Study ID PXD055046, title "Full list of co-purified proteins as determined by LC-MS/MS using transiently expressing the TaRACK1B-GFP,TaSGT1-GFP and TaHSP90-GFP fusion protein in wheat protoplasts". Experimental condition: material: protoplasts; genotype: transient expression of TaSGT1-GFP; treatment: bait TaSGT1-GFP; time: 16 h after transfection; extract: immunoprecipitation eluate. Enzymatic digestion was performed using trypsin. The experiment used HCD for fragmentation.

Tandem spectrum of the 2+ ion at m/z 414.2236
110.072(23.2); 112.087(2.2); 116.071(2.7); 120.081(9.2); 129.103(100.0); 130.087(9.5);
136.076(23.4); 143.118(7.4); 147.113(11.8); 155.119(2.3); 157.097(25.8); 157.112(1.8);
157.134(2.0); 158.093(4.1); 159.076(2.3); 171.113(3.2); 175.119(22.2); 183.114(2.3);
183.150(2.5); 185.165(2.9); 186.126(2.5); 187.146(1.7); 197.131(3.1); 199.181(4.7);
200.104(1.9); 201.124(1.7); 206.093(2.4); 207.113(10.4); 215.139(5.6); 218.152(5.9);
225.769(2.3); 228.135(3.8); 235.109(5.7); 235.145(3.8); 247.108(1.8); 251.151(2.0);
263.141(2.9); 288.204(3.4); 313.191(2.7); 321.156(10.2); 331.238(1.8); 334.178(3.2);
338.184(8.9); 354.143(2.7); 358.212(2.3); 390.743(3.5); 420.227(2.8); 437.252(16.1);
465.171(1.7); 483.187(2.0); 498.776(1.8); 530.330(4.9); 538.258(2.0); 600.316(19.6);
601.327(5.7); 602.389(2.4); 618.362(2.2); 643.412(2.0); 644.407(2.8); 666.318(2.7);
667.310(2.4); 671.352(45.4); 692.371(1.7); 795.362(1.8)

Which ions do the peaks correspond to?
112.09: immonium R-NH3; 129.10: a2; 136.08: immonium Y; 143.12: internal VA-CO; 157.10: b2; 158.09: y1-NH3; 171.11: internal VA; 175.12: y1; 207.11: internal AY-CO; 228.14: b3; 235.11: internal AY; 235.15: internal YV-CO; 263.14: internal YV; 321.16: y2-NH3; 334.18: internal VAY; 338.18: y2; 420.23: y3-NH3; 437.25: y3; 600.32: y4; 671.35: y5

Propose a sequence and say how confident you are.
GVAYVYR (prob. 0.98)